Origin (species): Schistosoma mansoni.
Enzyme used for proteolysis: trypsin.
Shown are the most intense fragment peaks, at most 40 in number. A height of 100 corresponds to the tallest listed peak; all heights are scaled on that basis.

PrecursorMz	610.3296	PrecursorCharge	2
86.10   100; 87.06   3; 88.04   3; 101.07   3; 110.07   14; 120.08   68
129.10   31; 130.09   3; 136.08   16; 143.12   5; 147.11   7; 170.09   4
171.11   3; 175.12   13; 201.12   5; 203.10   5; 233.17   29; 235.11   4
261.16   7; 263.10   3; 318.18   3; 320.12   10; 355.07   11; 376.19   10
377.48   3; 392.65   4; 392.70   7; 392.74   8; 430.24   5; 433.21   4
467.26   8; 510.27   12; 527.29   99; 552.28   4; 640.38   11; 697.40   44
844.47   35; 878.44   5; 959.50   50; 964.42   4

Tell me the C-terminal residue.
R (arginine).

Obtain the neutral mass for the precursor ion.
1218.645 Da = 2 × (m/z − 1.00728).

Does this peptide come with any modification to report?
No, none to report.

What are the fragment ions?
175.12 [y1], 430.24 [y4], 527.29 [y5], 640.38 [y6], 697.40 [y7], 844.47 [y8], 959.50 [y9], 261.16 [b2], 376.19 [b3], 510.27 [y5-NH3], 233.17 [a2], 143.12 [internal GL-CO], 171.11 [internal GL], 235.11 [internal FD-CO], 263.10 [internal FD], 318.18 [internal FGL], 320.12 [internal DFG], 433.21 [internal DFGL], 86.10 [imm L/I], 88.04 [imm D], 120.08 [imm F]

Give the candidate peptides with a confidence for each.
LFDFGLPPSAR 0.99

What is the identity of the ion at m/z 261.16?
At m/z 261.16 the ion is b2, which denotes the first 2 residues (LF), charge 1+.